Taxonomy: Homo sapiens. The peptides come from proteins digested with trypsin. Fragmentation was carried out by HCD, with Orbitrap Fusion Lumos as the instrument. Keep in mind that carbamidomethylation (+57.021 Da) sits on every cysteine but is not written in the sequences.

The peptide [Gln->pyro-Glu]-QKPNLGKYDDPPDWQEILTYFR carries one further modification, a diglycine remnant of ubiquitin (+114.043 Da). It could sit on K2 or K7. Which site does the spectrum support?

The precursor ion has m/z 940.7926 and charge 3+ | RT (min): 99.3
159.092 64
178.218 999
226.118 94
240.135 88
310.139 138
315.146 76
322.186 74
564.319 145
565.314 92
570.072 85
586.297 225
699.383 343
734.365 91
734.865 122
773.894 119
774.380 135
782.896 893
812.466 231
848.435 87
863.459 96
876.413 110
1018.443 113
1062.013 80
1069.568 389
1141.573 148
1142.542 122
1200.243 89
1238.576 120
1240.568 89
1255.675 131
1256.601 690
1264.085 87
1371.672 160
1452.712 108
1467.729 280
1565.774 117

It is K7, and not K2, that fits b2 at 240.135 and b5 at 564.319. The answer is K7, corresponding to [Gln->pyro-Glu]-QKPNLGK[GG]YDDPPDWQEILTYFR.

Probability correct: 98%
Annotated peaks: imm W (159.092) | b4^2 (226.118) | b2 (240.135) | int DPP (310.139) | int WQ (315.146) | y2 (322.186) | b5 (564.319) | y4 (586.297) | y5 (699.383) | y11^2 (734.365) | y11^2 M+1 (734.865) | y12-H2O^2 (773.894) | y12-NH3^2 (774.380) | y12^2 (782.896) | y6 (812.466) | b7 (863.459) | b14^2 (876.413) | y8 (1069.568) | b9 (1141.573) | b10-H2O (1238.576) | b10 (1256.601) | y11 (1467.729)